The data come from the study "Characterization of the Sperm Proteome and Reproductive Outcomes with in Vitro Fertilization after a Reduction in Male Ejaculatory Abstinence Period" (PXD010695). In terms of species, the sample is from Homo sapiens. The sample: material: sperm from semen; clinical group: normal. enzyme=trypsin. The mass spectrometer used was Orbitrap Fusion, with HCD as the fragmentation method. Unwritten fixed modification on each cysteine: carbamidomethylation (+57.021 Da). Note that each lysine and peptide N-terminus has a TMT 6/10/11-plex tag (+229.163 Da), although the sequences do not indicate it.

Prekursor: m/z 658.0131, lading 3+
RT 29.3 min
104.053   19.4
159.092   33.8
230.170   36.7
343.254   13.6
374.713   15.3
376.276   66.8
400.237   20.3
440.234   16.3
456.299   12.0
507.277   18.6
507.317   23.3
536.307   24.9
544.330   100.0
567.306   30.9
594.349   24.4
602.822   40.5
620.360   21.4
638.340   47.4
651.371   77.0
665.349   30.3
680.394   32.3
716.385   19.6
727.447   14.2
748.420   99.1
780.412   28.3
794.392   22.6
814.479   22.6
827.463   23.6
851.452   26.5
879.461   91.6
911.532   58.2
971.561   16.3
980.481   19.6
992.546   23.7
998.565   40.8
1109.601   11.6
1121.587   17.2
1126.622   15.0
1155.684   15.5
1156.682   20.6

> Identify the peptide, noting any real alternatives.
YNLQMLEAEGSMK
Match confidence: 99%
Also possible: none found

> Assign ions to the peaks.
- 748.420: b4+
- 879.461: b5+
- 651.371: y4+
- 376.276: y1+
- 230.170: cleaved tag
- 780.412: y5+
- 851.452: y6+
- 594.349: y3+
- 992.546: b6+
- 507.317: y2+
- 620.360: b3+
- 104.053: immonium M
- 507.277: b2+
- 1121.587: b7+

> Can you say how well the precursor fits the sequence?
We calculate m/z 658.0143, so the error is -1.8 ppm.

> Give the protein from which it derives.
FAD synthase (FLAD1, Q8NFF5), residues 456 to 468.

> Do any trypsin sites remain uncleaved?
None.